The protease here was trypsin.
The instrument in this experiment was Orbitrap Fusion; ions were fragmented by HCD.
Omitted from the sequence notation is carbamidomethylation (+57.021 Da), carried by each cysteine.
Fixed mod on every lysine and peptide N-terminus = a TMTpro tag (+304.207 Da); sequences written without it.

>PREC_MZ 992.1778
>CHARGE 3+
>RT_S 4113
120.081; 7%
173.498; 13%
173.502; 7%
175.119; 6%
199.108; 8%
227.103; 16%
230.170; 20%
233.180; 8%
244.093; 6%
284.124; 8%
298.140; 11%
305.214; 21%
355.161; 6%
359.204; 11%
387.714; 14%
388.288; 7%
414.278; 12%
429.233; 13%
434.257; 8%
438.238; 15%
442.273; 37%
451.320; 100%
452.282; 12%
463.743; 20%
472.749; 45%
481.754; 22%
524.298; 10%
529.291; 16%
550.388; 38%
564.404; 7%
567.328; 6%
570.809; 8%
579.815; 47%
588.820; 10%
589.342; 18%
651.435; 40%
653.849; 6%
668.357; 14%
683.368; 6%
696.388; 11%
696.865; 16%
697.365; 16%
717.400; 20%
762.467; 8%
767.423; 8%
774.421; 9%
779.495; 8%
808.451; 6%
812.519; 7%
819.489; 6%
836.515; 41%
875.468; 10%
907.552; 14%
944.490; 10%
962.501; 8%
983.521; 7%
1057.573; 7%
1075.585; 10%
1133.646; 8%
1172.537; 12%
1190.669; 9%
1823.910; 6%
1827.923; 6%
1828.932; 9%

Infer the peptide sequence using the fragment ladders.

The precursor m/z of 992.1778 at charge 3+ translates to a neutral mass of 2973.512 Da.

With water plus a proton (19.018) as the starting point, the y ladder from the C-terminus reads:
y1 451.320: +432.302 = K(+304.21)
y2 550.388: +99.068 = V
y3 651.435: +101.047 = T
y4 779.495: +128.060 = Q
y5 836.515: +57.020 = G
y6 907.552: +71.037 = A
y8 1133.646: +226.094 = possibly E + P
y9 1190.669: +57.023 = G
What is left from the last y ion to MH+: 1783.85 = a stretch of undetermined residues

From the N-terminus, the b series, with one proton (1.007) as its origin:
b1 442.273: +441.266 = H with the terminal +304.21
b2 589.342: +147.069 = F
b3 717.400: +128.058 = Q
b4 774.421: +57.021 = G
b5 875.468: +101.047 = T
b6 962.501: +87.033 = S
b7 1075.585: +113.084 = L/I

Joining the ladders at b 1075.585 and y 1190.669: 709.27 = a stretch of undetermined residues

Putting the steps together: HFQGTSL<709.27>G<226.094>AGQTVK. This is not a full sequence. L is written for L/I.

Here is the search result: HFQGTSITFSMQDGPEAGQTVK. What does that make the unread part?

TFSMQD weighs 709.274, for the gap of 709.27.
PE weighs 226.095, for the gap of 226.094.
Whole peptide: calculated 2973.515 Da, measured 2973.512.

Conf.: firm, 99%
Annotated peaks: 451.32 -> y1, 550.39 -> y2, 651.44 -> y3, 779.50 -> y4, 836.52 -> y5, 907.55 -> y6, 1133.65 -> y8, 567.33 -> y8²⁺, 1190.67 -> y9, 442.27 -> b1, 589.34 -> b2, 717.40 -> b3, 359.20 -> b3²⁺, 774.42 -> b4, 387.71 -> b4²⁺, 875.47 -> b5, 438.24 -> b5²⁺, 962.50 -> b6, 481.75 -> b6²⁺, 1075.59 -> b7, 588.82 -> b8²⁺, 762.47 -> y4-NH3, 819.49 -> y5-NH3, 429.23 -> b5-H2O²⁺, 944.49 -> b6-H2O, 472.75 -> b6-H2O²⁺, 1057.57 -> b7-H2O, 529.29 -> b7-H2O²⁺, 579.82 -> b8-H2O²⁺, 696.87 -> b10-H2O²⁺, 414.28 -> a1, 199.11 -> PE-CO internal, 227.10 -> PE internal, 244.09 -> QD internal, 284.12 -> GPE internal, 298.14 -> PEA internal, 355.16 -> GPEA internal, 120.08 -> imm F, 305.21 -> tag ion, 697.37 -> b10-H2O²⁺+i